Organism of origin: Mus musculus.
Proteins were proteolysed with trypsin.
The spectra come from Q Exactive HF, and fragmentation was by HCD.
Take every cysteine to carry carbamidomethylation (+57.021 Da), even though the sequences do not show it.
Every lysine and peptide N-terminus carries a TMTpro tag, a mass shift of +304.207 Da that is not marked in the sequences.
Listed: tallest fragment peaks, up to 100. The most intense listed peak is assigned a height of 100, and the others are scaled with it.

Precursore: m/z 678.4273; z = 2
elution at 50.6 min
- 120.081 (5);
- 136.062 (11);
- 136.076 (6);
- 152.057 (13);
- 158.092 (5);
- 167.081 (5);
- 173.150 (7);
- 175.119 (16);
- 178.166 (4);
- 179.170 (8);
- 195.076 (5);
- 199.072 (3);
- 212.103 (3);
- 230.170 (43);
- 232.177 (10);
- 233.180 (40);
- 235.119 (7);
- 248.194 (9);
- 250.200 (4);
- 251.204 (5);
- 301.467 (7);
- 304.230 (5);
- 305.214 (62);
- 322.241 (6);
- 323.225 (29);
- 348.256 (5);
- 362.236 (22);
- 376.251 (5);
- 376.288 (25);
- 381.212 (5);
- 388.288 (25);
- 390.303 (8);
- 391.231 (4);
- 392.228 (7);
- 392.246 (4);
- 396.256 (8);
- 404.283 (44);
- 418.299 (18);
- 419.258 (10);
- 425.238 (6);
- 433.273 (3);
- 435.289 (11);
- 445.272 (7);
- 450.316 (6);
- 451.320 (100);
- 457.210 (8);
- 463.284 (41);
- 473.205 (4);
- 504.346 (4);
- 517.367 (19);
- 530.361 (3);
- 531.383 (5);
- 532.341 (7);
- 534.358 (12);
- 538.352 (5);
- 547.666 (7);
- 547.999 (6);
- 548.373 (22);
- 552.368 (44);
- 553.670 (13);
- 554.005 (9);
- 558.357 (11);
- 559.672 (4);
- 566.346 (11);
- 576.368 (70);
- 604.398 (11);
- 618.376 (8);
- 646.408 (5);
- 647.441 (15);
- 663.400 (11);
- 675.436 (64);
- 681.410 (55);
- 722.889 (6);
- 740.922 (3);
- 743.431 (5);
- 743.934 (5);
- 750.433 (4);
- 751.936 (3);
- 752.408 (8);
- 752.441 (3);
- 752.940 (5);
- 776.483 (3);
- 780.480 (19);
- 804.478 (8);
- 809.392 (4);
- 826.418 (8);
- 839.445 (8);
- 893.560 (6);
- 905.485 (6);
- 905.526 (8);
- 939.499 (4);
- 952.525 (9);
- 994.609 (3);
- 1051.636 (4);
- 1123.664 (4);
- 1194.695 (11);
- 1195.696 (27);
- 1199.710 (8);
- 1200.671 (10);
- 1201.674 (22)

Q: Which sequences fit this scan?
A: {"GTLVQ(+0.98)TK": "99%"}

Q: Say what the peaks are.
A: 305.214 is intact tag; 362.236 is b1; 435.289 is a2; 445.272 is b2-18; 451.320 is y1; 463.284 is b2; 534.358 is y2-18; 548.373 is a3; 552.368 is y2; 558.357 is b3-18; 576.368 is b3; 647.441 is a4; 663.400 is y3-18; 675.436 is b4; 681.410 is y3; 776.483 is a5; 780.480 is y4; 804.478 is b5; 893.560 is y5; 905.526 is b6; 994.609 is y6

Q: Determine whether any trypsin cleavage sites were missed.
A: None.